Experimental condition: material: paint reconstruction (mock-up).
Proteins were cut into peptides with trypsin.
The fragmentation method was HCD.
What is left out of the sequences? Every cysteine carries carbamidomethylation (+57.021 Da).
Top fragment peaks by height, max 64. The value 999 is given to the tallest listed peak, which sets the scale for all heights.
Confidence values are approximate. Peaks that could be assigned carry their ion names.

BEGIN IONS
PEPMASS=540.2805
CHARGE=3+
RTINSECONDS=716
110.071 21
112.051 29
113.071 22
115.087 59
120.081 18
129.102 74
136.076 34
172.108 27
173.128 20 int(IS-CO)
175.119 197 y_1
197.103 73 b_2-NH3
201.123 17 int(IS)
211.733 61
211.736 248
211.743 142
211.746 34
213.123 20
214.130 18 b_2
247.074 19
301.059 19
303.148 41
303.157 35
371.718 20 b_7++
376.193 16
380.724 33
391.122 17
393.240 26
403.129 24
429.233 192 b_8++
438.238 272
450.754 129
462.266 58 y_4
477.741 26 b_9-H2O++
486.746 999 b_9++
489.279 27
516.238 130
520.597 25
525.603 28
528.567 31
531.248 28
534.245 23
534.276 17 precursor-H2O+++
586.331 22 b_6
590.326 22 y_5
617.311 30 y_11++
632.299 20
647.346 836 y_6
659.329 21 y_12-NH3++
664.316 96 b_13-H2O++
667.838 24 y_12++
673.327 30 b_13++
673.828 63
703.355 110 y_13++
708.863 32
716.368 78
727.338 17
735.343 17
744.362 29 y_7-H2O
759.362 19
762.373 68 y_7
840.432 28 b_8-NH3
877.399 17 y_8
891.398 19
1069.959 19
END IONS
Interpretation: GRATISRDDGQSTVR [99%]
Mods: none; Calculated monoisotopic mass: 1617.8183 Da; Precursor mass error: +0.8 ppm; Precursor neutral mass: 1617.820 Da; Order taken from the database: G1-R2, I5-S6, S12-T13